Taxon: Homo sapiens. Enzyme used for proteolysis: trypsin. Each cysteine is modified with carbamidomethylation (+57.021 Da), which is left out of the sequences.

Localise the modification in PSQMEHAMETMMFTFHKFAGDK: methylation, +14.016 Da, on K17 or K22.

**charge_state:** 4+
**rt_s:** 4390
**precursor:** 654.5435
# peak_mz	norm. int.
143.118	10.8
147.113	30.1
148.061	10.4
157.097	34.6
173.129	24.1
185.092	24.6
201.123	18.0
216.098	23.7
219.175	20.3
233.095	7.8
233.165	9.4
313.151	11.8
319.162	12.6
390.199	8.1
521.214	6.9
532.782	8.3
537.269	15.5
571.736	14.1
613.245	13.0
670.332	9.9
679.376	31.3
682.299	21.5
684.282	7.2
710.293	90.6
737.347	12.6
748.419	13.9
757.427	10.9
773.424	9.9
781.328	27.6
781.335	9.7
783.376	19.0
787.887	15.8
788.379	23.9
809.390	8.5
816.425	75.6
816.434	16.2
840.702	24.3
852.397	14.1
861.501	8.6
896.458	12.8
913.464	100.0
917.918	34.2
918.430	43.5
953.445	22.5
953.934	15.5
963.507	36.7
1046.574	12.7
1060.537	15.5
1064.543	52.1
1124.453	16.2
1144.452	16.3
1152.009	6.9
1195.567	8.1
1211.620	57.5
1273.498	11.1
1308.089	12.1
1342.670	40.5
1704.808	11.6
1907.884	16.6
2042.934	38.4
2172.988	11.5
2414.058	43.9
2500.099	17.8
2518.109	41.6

The modification must be on K17, not on K22, to fit y1+ at 147.113, y3+ at 319.162 and y5+ at 537.269. The modification lies on K17, hence PSQMEHAMETMMFTFHK[Methyl]FAGDK.

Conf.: good, 90%
Assignments: 710.29 b6+; 1211.62 y10+; 1064.54 y9+; 2414.06 y20-NH3+; 2518.11 y21+; 1342.67 y11+; 2042.93 y17+; 963.51 y8+; 157.10 a2+; 917.92 y15++; 679.38 y6+; 147.11 y1+; 781.33 b7+; 185.09 b2+; 216.10 SQ internal; 953.45 y16++; 682.30 a6+; 2500.10 y21-H2O+; 816.43 y7+; 1124.45 b10-H2O+; 787.89 y13++; 537.27 y5+; 852.40 y14++; 571.74 b10++; 319.16 y3+; 737.35 y12++; 1308.09 parent++; 313.15 b3+; 1273.50 b11+; 532.78 y9++; 390.20 y4+; 233.10 TM internal; 521.21 b9++; 1152.01 y19++